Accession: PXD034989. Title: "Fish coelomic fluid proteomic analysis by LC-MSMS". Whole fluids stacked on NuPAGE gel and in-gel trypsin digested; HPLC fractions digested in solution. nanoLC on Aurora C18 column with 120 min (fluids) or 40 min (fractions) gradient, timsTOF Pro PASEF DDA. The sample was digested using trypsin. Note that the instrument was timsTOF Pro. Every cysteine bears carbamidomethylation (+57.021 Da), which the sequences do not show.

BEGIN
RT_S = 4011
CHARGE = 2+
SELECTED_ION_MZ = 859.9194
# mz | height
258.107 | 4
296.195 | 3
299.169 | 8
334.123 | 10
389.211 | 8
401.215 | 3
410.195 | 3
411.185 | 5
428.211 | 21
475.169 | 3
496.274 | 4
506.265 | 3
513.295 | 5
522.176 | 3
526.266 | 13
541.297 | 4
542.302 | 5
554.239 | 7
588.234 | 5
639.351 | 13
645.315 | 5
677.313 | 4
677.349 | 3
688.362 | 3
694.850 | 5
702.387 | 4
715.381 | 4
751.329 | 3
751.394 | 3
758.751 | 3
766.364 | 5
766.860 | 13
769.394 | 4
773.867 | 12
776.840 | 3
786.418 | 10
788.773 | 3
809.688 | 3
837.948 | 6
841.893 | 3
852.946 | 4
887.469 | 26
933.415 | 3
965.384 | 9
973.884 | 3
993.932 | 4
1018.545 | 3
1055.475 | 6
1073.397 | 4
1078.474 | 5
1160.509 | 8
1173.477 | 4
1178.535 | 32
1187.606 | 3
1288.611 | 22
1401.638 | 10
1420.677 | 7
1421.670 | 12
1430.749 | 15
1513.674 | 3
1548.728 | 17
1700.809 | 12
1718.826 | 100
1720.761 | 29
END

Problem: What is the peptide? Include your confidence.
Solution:
#1 GLQEICMTFLHNAGK | 0.99

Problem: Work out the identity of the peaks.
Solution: 1718.826 is precursor; 1178.535 is y10; 887.469 is y8; 428.211 is b4; 1548.728 is y13; 526.266 is y5; 639.351 is y6; 1421.670 is y12+i; 786.418 is y7; 389.211 is y4; 299.169 is b3; 1160.509 is y10-H2O; 1420.677 is y12; 766.364 is y13-NH3²⁺; 411.185 is b4-NH3; 769.394 is y7-NH3; 541.297 is b5; 410.195 is b4-H2O; 933.415 is b8

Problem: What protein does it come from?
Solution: Stanniocalcin (LOC113078031, A0A6P6NA53, Carassius auratus), residues 73 to 87; it is shared, with other genes numbering 5.

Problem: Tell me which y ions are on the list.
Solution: y4, y5, y6, y7, y8, y10, y12 and y13.

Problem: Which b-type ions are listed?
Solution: b3, b4, b5 and b8.

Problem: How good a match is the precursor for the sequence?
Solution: The m/z should be 859.9213 in theory, so the error is -2.2 ppm.